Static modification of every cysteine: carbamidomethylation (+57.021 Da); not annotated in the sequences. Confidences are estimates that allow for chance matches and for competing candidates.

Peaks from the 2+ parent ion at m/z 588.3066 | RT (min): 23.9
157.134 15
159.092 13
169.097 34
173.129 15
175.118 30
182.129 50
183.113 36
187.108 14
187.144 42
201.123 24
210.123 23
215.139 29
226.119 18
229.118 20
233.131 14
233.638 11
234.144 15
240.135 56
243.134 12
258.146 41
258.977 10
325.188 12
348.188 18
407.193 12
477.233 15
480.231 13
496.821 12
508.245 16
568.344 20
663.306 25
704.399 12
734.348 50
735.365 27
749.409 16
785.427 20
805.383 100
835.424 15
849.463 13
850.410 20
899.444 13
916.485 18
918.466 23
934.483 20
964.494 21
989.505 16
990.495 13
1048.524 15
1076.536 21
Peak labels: 234.144 (y(2) +SK), 348.188 (y(3) +N), 477.233 (y(4) +E), 663.306 (y(5) +W), 734.348 (y(6) +A), 805.383 (y(7) +A), 918.466 (y(8) +I), 989.505 (y(9) +A), 1076.536 (y(10) +S), 187.108 (b(2) +VS), 258.146 (b(3) +A), 169.097 (b(2)-H2O), 240.135 (b(3)-H2O), 159.092 (immonium W)
Match: VSAIAAWENSK
How sure: very high, 99%
Mods: none; Monoisotopic mass: 1174.5982 Da; Mass error: +0.3 ppm; Share of listed intensity explained: 40%; Backbone bonds with an ion: 9 of 10

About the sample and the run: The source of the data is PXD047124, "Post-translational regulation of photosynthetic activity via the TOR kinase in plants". Species: Nicotiana benthamiana. The study asks how TOR kinase regulates the chloroplast ppGpp synthase RSH3. Proteomic runs in Nicotiana benthamiana leaves test proximity labelling of proteins by TurboID-LST8 against a TurboID-YFP control (with or without co-expressed RSH3-GFP, 30 min or 2 h biotin). They also map phosphosites on immunoprecipitated RSH3 N-terminal region-GFP after TOR inhibition with AZD-8055 or a mock control. Sample conditions: material: leaf; treatment: biotin labelling; extract: streptavidin enrichment of biotinylated proteins. The digesting enzyme was trypsin. Fragment spectra were generated by HCD and measured on Q Exactive.